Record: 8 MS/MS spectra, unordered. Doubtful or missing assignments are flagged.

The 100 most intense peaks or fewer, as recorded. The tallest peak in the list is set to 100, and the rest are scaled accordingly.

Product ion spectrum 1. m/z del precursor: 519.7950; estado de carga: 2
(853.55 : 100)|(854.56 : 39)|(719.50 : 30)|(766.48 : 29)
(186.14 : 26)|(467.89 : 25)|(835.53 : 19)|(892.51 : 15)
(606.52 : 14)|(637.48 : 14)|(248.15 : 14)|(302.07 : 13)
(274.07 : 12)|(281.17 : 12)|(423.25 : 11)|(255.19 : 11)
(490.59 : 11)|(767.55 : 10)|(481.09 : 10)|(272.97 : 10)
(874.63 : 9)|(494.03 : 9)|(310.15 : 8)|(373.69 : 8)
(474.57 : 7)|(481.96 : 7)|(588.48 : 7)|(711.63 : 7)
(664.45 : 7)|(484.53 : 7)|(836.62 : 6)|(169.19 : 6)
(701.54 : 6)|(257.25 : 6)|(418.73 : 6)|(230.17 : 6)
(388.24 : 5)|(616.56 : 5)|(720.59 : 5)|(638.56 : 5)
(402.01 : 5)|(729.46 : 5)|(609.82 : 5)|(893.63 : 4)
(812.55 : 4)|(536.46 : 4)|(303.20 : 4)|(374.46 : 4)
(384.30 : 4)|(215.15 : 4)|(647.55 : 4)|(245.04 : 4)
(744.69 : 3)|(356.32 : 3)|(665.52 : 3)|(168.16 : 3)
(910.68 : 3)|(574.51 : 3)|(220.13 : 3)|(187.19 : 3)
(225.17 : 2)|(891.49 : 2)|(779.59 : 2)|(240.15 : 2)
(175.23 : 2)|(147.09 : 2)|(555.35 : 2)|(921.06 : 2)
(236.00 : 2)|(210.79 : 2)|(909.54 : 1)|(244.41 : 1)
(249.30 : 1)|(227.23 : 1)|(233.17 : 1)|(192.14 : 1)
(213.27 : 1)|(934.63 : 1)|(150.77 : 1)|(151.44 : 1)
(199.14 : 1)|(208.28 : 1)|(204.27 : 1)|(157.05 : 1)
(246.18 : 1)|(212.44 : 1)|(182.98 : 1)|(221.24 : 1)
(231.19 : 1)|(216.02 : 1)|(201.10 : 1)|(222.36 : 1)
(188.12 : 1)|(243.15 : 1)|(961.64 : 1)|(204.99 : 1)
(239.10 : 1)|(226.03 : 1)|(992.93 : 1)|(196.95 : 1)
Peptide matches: {"GKSQ[+0.9840]TILYK": "very high, 99%"}
Chemical formula: C47H79N11O15; Explained intensity: 47%; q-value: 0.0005
Assignments: y2 = 310.15; y3 = 423.25; y4 = 536.46; y5 = 637.48; y6 = 766.48; y7 = 853.55; b2 = 186.14; b7 = 729.46; b8 = 892.51; y7-H2O = 835.53; b2-H2O = 168.16; b2-NH3 = 169.19; b3-H2O = 255.19; b4-H2O = 384.30; y5 M+1 = 638.56; y6 M+1 = 767.55; y7-H2O M+1 = 836.62; y7 M+1 = 854.56; b8 M+1 = 893.63

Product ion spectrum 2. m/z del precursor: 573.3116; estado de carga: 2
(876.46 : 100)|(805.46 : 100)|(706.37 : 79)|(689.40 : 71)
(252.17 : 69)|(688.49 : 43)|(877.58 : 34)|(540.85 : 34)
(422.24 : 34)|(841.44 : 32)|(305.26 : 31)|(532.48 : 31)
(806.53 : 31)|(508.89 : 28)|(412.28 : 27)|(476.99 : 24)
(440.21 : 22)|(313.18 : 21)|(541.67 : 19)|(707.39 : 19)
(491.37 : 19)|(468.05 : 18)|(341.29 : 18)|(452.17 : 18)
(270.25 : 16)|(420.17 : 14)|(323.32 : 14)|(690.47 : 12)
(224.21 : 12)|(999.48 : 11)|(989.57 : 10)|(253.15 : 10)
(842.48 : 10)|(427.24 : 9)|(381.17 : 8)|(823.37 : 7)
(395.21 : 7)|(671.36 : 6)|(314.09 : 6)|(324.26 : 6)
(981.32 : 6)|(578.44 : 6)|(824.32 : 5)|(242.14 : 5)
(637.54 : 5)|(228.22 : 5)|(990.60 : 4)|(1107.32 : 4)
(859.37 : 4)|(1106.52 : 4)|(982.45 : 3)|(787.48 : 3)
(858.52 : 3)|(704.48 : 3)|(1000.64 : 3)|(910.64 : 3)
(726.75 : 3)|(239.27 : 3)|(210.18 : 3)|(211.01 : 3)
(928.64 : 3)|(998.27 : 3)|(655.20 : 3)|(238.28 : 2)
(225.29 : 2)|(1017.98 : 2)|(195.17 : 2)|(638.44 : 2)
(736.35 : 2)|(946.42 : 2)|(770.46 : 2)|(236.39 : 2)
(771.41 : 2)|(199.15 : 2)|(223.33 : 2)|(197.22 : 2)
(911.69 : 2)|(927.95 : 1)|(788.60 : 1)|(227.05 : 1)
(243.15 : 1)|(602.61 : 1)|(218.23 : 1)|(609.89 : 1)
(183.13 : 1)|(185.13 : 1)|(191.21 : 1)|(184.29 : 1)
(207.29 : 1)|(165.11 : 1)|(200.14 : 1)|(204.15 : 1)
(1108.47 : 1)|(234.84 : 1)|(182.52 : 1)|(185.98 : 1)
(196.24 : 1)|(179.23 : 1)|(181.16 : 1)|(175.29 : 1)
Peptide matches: {"[+27.9949]-KLAVQSADSAK": "high, 90%"}
Chemical formula: C48H84N14O18; Explained intensity: 69%; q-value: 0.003
Assignments: y3 = 305.26; y4 = 420.17; y5 = 491.37; y6 = 578.44; y7 = 706.37; y8 = 805.46; y9 = 876.46; y10 = 989.57; b2 = 270.25; b3 = 341.29; b4 = 440.21; b8 = 841.44; b9 = 928.64; b10 = 999.48; y7-NH3 = 689.40; y8-H2O = 787.48; y9-H2O = 858.52; y9-NH3 = 859.37; b2-H2O = 252.17; b3-H2O = 323.32; b4-H2O = 422.24; b6-H2O = 637.54; b9-H2O = 910.64; a2 = 242.14; a3 = 313.18; a4 or b8-H2O 2+ = 412.28; y7-NH3 M+1 = 690.47; y7 M+1 = 707.39; y8-H2O M+1 = 788.60; y8 M+1 = 806.53; b8 M+1 = 842.48; y9 M+1 = 877.58; b9-H2O M+1 = 911.69; y10 M+1 = 990.60; b10 M+1 = 1000.64

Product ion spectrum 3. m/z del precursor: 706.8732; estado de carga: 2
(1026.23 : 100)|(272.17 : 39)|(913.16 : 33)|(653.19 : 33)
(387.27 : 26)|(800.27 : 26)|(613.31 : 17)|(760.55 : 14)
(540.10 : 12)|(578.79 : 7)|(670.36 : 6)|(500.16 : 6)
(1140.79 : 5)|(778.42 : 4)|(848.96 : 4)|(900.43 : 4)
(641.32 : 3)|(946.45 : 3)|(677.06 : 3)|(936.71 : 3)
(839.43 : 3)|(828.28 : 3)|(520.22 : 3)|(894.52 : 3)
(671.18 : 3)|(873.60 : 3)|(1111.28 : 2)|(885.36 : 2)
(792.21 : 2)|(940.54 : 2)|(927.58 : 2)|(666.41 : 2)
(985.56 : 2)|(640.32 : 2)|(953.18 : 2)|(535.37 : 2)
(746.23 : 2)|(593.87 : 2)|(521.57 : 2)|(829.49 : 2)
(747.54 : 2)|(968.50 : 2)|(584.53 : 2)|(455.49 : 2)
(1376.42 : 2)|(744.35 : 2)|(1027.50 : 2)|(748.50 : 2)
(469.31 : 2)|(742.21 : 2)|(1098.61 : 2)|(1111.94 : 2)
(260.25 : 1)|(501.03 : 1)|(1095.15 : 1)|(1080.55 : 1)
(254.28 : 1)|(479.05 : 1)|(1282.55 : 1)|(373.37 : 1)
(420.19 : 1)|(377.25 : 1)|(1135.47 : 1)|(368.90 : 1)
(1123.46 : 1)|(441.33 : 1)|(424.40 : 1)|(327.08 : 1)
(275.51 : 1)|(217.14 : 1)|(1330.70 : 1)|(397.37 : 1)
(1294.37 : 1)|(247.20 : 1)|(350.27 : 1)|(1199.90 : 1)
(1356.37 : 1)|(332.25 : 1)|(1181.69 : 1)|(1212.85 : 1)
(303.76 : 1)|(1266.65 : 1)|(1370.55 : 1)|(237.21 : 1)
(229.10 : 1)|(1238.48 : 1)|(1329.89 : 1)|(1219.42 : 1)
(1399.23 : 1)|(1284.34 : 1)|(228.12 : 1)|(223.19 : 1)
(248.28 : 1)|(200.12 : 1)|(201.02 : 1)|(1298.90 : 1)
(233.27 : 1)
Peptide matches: {"[+27.9949]-DLPDALFIIDPR": "high, 90%"}
Chemical formula: C65H101N15O20; Explained intensity: 71%; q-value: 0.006
Assignments: y2 = 272.17; y3 = 387.27; y4 = 500.16; y5 = 613.31; y6 = 760.55; y7 = 873.60; y10 2+ = 578.79; b5 = 540.10; b6 = 653.19; b7 = 800.27; b8 = 913.16; b9 = 1026.23; a8 = 885.36; y4 M+1 = 501.03

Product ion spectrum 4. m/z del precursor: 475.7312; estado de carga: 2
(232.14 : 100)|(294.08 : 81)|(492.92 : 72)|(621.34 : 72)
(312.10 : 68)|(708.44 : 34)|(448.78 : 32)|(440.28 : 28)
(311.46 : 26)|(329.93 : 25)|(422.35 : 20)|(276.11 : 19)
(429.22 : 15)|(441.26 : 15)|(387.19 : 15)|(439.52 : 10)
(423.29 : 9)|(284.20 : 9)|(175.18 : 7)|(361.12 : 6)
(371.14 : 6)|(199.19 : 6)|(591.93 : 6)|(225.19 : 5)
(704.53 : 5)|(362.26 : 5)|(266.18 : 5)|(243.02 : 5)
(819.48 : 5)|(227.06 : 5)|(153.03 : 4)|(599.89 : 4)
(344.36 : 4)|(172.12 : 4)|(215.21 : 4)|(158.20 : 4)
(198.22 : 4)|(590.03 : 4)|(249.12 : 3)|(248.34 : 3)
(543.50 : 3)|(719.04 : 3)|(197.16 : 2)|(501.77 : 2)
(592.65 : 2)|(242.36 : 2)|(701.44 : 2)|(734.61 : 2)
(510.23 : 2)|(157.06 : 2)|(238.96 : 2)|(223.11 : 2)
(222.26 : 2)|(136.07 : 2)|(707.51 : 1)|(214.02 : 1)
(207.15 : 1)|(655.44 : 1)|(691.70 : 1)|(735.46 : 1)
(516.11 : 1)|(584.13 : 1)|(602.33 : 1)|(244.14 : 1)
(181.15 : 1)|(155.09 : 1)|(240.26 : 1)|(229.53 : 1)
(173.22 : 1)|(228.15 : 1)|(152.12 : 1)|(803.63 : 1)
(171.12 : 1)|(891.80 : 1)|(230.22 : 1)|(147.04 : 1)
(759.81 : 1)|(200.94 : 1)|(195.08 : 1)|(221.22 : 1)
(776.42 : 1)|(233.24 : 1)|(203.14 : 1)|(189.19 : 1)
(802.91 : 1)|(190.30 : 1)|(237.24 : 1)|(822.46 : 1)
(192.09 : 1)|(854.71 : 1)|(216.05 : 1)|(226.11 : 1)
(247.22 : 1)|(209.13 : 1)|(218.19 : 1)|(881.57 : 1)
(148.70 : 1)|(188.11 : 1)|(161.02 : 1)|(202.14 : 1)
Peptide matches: {"[+27.9949]-LTSYPEGR": "high, 90%"}
Chemical formula: C41H63N11O15; Explained intensity: 46%; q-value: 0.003
Assignments: y1 = 175.18; y2 = 232.14; y3 = 361.12; y5 = 621.34; y5 2+ = 311.46; y6 = 708.44; b2 = 243.02; b3 = 329.93; y1-NH3 = 158.20; y4-H2O = 440.28; b2-H2O = 225.19; b3-H2O = 312.10; b6-H2O = 701.44

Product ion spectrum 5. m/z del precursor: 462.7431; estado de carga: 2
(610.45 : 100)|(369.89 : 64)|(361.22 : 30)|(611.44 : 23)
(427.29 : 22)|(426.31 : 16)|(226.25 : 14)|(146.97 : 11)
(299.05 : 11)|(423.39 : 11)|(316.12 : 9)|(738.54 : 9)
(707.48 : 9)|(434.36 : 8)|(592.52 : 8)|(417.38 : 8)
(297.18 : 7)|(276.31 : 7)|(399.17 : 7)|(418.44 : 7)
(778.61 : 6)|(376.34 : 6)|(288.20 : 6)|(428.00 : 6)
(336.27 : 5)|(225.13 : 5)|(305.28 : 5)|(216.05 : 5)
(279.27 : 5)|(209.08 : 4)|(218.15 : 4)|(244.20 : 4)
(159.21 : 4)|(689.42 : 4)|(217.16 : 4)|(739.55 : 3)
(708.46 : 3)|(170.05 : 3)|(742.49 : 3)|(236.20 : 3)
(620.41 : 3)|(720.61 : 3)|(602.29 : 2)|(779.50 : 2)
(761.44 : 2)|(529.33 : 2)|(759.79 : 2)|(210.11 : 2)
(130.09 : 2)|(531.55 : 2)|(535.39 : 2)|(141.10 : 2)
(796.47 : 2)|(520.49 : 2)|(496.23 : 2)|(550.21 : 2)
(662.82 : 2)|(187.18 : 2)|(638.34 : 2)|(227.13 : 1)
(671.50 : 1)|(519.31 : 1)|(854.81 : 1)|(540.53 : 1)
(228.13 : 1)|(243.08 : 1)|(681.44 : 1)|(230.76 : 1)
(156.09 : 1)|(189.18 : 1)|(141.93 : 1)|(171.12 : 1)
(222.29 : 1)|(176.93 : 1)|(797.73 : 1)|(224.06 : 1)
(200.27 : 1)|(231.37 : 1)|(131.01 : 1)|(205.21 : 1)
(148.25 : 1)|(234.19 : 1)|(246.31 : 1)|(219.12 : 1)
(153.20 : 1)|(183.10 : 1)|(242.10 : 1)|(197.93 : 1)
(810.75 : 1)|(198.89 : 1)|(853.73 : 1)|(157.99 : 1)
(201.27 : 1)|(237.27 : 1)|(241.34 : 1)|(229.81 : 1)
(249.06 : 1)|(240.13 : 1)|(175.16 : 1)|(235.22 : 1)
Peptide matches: {"AN[+0.9840]KFSASAK": "very high, 98%"}
Chemical formula: C40H65N11O14; Explained intensity: 54%; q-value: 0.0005
Assignments: y2 = 218.15; y3 = 305.28; y4 = 376.34; y6 = 610.45; y7 = 738.54; y7 2+ = 369.89; y8 2+ = 427.29; b6 = 620.41; b7 = 707.48; b8 = 778.61; y3-NH3 = 288.20; y7-H2O = 720.61; b3-H2O = 297.18; b7-H2O = 689.42; b8-NH3 = 761.44; a2 = 159.21; a4 = 434.36; y6 M+1 = 611.44; b7 M+1 = 708.46; y7 M+1 = 739.55; b8 M+1 = 779.50

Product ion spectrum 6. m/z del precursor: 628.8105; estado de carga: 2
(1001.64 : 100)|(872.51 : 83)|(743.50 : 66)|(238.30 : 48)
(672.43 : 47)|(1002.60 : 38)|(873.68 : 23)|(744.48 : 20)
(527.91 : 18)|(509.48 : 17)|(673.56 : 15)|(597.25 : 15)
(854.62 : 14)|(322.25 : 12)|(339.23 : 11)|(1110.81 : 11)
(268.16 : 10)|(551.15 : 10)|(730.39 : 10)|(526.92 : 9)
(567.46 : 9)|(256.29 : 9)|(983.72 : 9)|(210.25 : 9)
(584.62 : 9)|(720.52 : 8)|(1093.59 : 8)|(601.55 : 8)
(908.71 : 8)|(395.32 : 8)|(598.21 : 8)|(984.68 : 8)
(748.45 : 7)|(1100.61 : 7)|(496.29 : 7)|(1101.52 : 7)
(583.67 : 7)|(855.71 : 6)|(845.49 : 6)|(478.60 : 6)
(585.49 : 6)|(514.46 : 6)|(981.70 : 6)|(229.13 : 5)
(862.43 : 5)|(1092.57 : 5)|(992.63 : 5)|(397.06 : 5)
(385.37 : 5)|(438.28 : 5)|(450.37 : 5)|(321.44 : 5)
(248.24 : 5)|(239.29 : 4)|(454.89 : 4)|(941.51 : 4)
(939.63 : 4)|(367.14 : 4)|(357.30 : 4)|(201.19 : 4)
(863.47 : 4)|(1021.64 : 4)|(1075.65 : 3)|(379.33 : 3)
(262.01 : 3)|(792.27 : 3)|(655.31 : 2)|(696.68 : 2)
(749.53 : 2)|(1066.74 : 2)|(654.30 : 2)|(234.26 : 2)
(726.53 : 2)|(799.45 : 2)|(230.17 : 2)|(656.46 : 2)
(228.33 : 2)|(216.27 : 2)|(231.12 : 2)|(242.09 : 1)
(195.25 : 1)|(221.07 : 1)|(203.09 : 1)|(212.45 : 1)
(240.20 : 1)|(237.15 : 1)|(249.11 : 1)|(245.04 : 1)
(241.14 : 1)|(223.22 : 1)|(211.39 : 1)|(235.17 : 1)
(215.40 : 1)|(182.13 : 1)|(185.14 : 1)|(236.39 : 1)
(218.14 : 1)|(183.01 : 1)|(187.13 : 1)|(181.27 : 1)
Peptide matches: {"[+27.9949]-KVEEAYNFTK": "high, 90%"}
Chemical formula: C57H85N13O19; Explained intensity: 66%; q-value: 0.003
Assignments: y2 = 248.24; y3 = 395.32; y4 = 509.48; y5 = 672.43; y6 = 743.50; y7 = 872.51; y8 = 1001.64; y9 = 1100.61; y9 2+ = 551.15; b2 = 256.29; b3 = 385.37; b4 = 514.46; b6 = 748.45; b7 = 862.43; y6-NH3 = 726.53; b2-H2O = 238.30; b4-H2O = 496.29; b5-H2O = 567.46; b6-H2O = 730.39; b7-NH3 = 845.49; b8-NH3 = 992.63; b9-H2O = 1092.57; b9-NH3 = 1093.59; a3 = 357.30; a6 = 720.52; y5 M+1 = 673.56; y6 M+1 = 744.48; b6 M+1 = 749.53; y7 M+1 = 873.68; y8 M+1 = 1002.60

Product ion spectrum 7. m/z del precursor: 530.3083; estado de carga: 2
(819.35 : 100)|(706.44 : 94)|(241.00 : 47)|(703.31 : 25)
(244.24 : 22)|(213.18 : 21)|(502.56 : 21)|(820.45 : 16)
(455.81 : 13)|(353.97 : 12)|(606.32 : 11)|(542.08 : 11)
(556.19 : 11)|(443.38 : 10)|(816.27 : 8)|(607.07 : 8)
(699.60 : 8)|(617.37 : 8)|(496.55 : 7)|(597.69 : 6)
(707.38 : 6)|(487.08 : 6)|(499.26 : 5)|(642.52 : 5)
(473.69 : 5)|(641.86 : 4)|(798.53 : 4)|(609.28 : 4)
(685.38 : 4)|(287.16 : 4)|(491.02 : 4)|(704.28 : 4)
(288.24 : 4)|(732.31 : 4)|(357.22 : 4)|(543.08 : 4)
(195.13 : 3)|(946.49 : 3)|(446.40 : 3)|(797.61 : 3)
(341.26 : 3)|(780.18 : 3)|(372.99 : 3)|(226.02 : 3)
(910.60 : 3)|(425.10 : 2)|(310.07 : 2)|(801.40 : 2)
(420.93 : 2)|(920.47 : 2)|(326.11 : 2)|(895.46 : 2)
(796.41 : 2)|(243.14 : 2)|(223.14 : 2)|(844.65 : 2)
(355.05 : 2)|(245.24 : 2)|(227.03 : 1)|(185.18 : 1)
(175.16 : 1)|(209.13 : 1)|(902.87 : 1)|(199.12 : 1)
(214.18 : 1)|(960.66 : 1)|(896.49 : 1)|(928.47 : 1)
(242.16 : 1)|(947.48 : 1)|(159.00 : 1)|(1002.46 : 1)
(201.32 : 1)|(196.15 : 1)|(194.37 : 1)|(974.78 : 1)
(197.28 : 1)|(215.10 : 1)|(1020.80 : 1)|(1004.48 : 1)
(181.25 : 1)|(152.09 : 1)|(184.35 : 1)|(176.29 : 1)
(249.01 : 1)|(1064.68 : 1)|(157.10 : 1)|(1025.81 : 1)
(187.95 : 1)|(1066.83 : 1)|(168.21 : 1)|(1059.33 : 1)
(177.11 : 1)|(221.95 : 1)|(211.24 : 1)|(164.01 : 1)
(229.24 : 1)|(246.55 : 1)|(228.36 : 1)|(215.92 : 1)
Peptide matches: {"[+26.0157]-ITSDIFIPK": "low, 55%"}
Assignments: y2 = 244.24; y3 = 357.22; y5 = 617.37; y6 = 732.31; y7 = 819.35; y8 = 920.47; b2 = 241.00; b4 = 443.38; b5 = 556.19; b6 = 703.31; b7 = 816.27; y2-H2O = 226.02; y7-H2O = 801.40; b3-H2O = 310.07; b4-H2O = 425.10; b6-H2O = 685.38; a2 = 213.18; b6 M+1 = 704.28; y7 M+1 = 820.45

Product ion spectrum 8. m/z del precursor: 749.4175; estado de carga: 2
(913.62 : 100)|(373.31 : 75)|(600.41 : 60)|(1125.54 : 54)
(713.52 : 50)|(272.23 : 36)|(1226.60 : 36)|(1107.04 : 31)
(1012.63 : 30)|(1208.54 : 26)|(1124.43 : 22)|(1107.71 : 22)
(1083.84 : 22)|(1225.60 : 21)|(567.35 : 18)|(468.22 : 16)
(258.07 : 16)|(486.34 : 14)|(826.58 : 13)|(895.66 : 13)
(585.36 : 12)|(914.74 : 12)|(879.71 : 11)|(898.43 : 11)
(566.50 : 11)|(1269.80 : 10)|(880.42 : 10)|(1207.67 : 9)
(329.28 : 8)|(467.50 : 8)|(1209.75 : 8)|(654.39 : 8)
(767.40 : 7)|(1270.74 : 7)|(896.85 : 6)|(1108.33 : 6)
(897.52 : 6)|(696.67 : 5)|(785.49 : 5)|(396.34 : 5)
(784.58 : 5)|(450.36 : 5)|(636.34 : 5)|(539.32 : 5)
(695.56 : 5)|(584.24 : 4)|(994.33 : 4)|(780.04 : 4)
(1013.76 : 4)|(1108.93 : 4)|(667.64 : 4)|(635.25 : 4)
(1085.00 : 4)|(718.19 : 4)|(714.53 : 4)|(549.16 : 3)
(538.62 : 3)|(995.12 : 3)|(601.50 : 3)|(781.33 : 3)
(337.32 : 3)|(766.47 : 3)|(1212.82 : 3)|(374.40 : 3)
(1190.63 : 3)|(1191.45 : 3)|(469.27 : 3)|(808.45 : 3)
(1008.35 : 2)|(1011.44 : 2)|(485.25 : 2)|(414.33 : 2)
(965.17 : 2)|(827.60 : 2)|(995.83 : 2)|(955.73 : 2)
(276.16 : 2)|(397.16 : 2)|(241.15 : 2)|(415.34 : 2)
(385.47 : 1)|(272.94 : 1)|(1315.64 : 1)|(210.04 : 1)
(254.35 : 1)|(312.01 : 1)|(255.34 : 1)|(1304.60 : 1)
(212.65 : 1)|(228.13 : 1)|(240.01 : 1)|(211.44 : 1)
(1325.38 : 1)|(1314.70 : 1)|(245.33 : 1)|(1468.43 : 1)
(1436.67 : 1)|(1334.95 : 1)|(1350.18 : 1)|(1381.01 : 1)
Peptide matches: {"QVGEAVSILNLTPR via the M+1 peak": "high, 90%"}
Chemical formula: C65H113N19O21; Explained intensity: 63%
Assignments: y2 = 272.23; y3 = 373.31; y4 = 486.34; y5 = 600.41; y6 = 713.52; y7 = 826.58; y8 = 913.62; y9 = 1012.63; y10 = 1083.84; y11 = 1212.82; y12 = 1269.80; b4 = 414.33; b5 = 485.25; b6 = 584.24; b8 = 784.58; b9 = 897.52; b12 = 1225.60; y6-H2O = 695.56; y8-H2O = 895.66; b4-H2O = 396.34; b5-NH3 = 468.22; b6-H2O = 566.50; b6-NH3 = 567.35; b7-NH3 = 654.39; b8-H2O = 766.47; b8-NH3 = 767.40; b11-NH3 = 1107.71; b12-H2O = 1207.67; y3 M+1 = 374.40; y5 M+1 = 601.50; y6 M+1 = 714.53; y7 M+1 = 827.60; y8-H2O M+1 = 896.85; y8 M+1 = 914.74; y9 M+1 = 1013.76; y10 M+1 = 1085.00; y12 M+1 = 1270.74

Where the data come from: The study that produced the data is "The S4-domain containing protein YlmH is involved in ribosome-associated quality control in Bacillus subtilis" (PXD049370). Sample source (organism): Bacillus subtilis subsp. subtilis str. 168. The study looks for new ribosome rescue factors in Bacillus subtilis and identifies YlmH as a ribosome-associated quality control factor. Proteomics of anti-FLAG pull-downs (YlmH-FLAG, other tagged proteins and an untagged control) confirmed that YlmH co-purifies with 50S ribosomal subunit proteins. The sample was digested using trypsin. The mass spectrometer used for acquisition was Q Exactive Plus. Fragment m/z values are accurate only to about 0.5.